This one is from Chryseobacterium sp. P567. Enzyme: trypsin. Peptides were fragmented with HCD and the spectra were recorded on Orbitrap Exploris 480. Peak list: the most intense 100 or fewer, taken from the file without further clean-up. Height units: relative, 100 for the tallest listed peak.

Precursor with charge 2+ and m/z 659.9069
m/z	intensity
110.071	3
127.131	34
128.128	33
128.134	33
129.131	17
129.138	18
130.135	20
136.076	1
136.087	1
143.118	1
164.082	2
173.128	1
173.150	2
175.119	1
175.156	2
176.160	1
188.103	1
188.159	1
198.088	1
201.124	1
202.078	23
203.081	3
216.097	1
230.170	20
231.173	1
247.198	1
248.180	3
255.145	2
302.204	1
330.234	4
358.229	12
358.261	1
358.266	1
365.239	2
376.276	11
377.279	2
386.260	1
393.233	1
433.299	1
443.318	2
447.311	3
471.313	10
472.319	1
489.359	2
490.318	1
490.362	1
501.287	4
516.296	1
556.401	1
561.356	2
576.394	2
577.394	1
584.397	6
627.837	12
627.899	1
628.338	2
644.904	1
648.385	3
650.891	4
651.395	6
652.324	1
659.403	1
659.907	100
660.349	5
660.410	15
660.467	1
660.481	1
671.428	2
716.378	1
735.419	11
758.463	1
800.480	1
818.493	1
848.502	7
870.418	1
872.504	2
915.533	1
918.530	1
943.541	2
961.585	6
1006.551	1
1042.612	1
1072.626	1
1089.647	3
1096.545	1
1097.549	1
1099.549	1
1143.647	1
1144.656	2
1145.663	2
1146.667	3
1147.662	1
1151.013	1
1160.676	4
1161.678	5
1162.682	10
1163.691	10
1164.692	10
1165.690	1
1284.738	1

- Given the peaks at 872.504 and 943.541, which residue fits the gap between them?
  The gap amounts to 71.037; the matching residue is alanine (A) at residue mass 71.037.

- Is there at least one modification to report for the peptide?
  Yes. Present: a TMT 6/10/11-plex tag on the N-terminus and a TMT 6/10/11-plex tag on K8.

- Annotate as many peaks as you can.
  y1 = 376.28, y2 = 447.31, y3 = 561.36, y4 = 648.39, y5 = 735.42, y6 = 848.50, y7 = 961.59, b1 = 358.23, b2 = 471.31, b3 = 584.40, b4 = 671.43, b5 = 758.46, b6 = 872.50, b7 = 943.54, y1-H2O = 358.27, a1 = 330.23, a2 = 443.32, a3 = 556.40, precursor-NH3++ = 651.40, precursor++ = 659.91, tag ion = 230.17, reporter = 127.13, reporter = 128.13, reporter = 128.13, reporter = 129.13, reporter = 129.14, reporter = 130.14, tag ion isotope = 231.17, y1 isotope = 377.28, b2 isotope = 472.32, precursor++ isotope = 660.41

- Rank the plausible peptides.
  * (tmt)-QLISSNAK(tmt) (firm, 99%)

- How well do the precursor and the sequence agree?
  A theoretical m/z of 659.9084 puts the error at -2.2 ppm.

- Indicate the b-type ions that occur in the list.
  b1, b2, b3, b4, b5, b6 and b7.